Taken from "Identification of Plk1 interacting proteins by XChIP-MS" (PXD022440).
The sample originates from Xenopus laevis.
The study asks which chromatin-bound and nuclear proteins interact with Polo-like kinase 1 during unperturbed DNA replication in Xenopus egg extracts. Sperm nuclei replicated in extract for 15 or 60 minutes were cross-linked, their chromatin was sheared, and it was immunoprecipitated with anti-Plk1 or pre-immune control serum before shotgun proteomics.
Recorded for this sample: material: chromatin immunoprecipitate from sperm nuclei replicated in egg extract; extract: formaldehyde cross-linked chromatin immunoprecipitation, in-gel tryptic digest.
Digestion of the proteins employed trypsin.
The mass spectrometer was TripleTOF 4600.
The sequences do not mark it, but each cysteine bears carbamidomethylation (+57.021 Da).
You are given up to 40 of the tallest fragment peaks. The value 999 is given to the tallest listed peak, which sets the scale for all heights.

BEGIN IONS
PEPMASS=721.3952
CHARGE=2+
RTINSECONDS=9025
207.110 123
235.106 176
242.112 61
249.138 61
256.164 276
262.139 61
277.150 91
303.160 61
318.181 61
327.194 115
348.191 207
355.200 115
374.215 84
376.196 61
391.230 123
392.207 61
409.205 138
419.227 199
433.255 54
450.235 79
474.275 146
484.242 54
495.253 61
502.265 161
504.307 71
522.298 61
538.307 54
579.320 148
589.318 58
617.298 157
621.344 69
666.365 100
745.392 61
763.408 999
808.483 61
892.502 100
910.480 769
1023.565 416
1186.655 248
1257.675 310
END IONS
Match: AIAYLFPSGLFDK
Posterior probability: 0.99
Alternative assignments: nothing close
Formula: C71H104N14O18 | Theoretical neutral mass: 1440.7653 Da | Explained intensity: 60% | Backbone bonds with an ion: 10 of 12
Peak annotations:
* 262.139 = y2 +DK
* 409.205 = y3 +F
* 522.298 = y4 +L
* 579.320 = y5 +G
* 666.365 = y6 +S
* 763.408 = y7 +P
* 910.480 = y8 +F
* 1023.565 = y9 +L
* 1257.675 = y11 +AY
* 256.164 = b3 +AIA
* 419.227 = b4 +Y
* 745.392 = y7-H2O
* 355.200 = int PSGL
* 617.298 = int PSGLFD